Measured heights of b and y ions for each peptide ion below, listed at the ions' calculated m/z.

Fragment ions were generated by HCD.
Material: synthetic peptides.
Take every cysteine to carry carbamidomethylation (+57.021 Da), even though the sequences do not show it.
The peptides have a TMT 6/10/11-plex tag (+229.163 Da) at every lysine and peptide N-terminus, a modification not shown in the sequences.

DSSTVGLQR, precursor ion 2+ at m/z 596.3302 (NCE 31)
<peak mz="175.119" i="759"/> (y1+)
<peak mz="303.178" i="70"/> (y2+)
<peak mz="345.197" i="470"/> (b1+)
<peak mz="416.262" i="30"/> (y3+)
<peak mz="432.229" i="110"/> (b2+)
<peak mz="473.283" i="150"/> (y4+)
<peak mz="519.261" i="100"/> (b3+)
<peak mz="572.352" i="90"/> (y5+)
<peak mz="620.309" i="509"/> (b4+)
<peak mz="673.399" i="100"/> (y6+)
<peak mz="719.377" i="500"/> (b5+)
<peak mz="760.431" i="160"/> (y7+)
<peak mz="776.399" i="999"/> (b6+)
<peak mz="847.463" i="749"/> (y8+)
<peak mz="889.483" i="659"/> (b7+)
<peak mz="1017.541" i="400"/> (b8+)

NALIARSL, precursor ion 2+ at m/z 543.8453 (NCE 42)
<peak mz="132.102" i="100"/> (y1+)
<peak mz="219.134" i="170"/> (y2+)
<peak mz="344.213" i="300"/> (b1+)
<peak mz="375.235" i="60"/> (y3+)
<peak mz="415.250" i="629"/> (b2+)
<peak mz="434.782" i="220"/> (b6++)
<peak mz="446.272" i="110"/> (y4+)
<peak mz="478.298" i="60"/> (b7++)
<peak mz="528.334" i="999"/> (b3+)
<peak mz="559.356" i="100"/> (y5+)
<peak mz="641.418" i="440"/> (b4+)
<peak mz="672.440" i="70"/> (y6+)
<peak mz="712.456" i="170"/> (b5+)
<peak mz="743.477" i="100"/> (y7+)

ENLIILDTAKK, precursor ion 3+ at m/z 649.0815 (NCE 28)
<peak mz="359.213" i="120"/> (b1+)
<peak mz="367.270" i="40"/> (y2++)
<peak mz="376.276" i="120"/> (y1+)
<peak mz="402.789" i="40"/> (y3++)
<peak mz="453.313" i="999"/> (y4++)
<peak mz="473.256" i="120"/> (b2+)
<peak mz="510.826" i="80"/> (y5++)
<peak mz="567.368" i="110"/> (y6++)
<peak mz="586.340" i="230"/> (b3+)
<peak mz="623.910" i="150"/> (y7++)
<peak mz="680.452" i="120"/> (y8++)
<peak mz="699.424" i="280"/> (b4+)
<peak mz="733.534" i="40"/> (y2+)
<peak mz="736.994" i="60"/> (y9++)
<peak mz="785.484" i="100"/> (b10++)
<peak mz="794.016" i="120"/> (y10++)
<peak mz="804.571" i="50"/> (y3+)
<peak mz="812.508" i="160"/> (b5+)
<peak mz="905.618" i="60"/> (y4+)
<peak mz="925.592" i="60"/> (b6+)
<peak mz="1020.645" i="100"/> (y5+)
<peak mz="1040.619" i="320"/> (b7+)
<peak mz="1133.729" i="90"/> (y6+)
<peak mz="1141.667" i="20"/> (b8+)
<peak mz="1212.704" i="10"/> (b9+)
<peak mz="1246.813" i="70"/> (y7+)
<peak mz="1359.898" i="20"/> (y8+)

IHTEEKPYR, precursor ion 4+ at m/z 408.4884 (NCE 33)
<peak mz="175.119" i="569"/> (y1+)
<peak mz="218.121" i="70"/> (y3++)
<peak mz="240.660" i="380"/> (b2++)
<peak mz="291.184" i="90"/> (b3++)
<peak mz="343.254" i="999"/> (b1+)
<peak mz="355.705" i="90"/> (b4++)
<peak mz="396.750" i="310"/> (y4++)
<peak mz="399.573" i="90"/> (b6+++)
<peak mz="420.227" i="70"/> (b5++)
<peak mz="430.233" i="90"/> (y8+++)
<peak mz="435.235" i="370"/> (y3+)
<peak mz="461.271" i="599"/> (y5++)
<peak mz="480.313" i="669"/> (b2+)
<peak mz="486.278" i="140"/> (b8+++)
<peak mz="525.793" i="659"/> (y6++)
<peak mz="576.317" i="699"/> (y7++)

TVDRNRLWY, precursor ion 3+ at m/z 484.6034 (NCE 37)
<peak mz="182.081" i="444"/> (y1+)
<peak mz="331.218" i="400"/> (b1+)
<peak mz="351.211" i="155"/> (b4++)
<peak mz="368.160" i="89"/> (y2+)
<peak mz="408.232" i="133"/> (b5++)
<peak mz="454.248" i="577"/> (y6++)
<peak mz="486.283" i="111"/> (b6++)
<peak mz="542.825" i="200"/> (b7++)
<peak mz="545.313" i="999"/> (b3+)
<peak mz="561.296" i="89"/> (y8++)
<peak mz="635.865" i="44"/> (b8++)
<peak mz="637.346" i="111"/> (y4+)
<peak mz="701.414" i="44"/> (b4+)
<peak mz="751.389" i="222"/> (y5+)
<peak mz="815.457" i="133"/> (b5+)

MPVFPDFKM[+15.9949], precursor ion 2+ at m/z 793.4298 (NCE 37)
<peak mz="166.053" i="20"/> (y1+)
<peak mz="361.211" i="999"/> (b1+)
<peak mz="441.733" i="30"/> (y5++)
<peak mz="458.263" i="90"/> (b2+)
<peak mz="515.267" i="20"/> (y6++)
<peak mz="523.311" i="30"/> (y2+)
<peak mz="557.332" i="270"/> (b3+)
<peak mz="670.380" i="100"/> (y3+)
<peak mz="704.400" i="360"/> (b4+)
<peak mz="710.907" i="150"/> (b8++)
<peak mz="882.459" i="190"/> (y5+)
<peak mz="916.480" i="230"/> (b6+)
<peak mz="1029.528" i="60"/> (y6+)
<peak mz="1063.548" i="40"/> (b7+)
<peak mz="1225.649" i="140"/> (y8+)

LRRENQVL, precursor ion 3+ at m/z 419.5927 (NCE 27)
<peak mz="132.102" i="666"/> (y1+)
<peak mz="231.170" i="111"/> (y2+)
<peak mz="328.232" i="333"/> (b3++)
<peak mz="392.753" i="222"/> (b4++)
<peak mz="449.775" i="999"/> (b5++)
<peak mz="513.804" i="777"/> (b6++)
<peak mz="563.338" i="333"/> (b7++)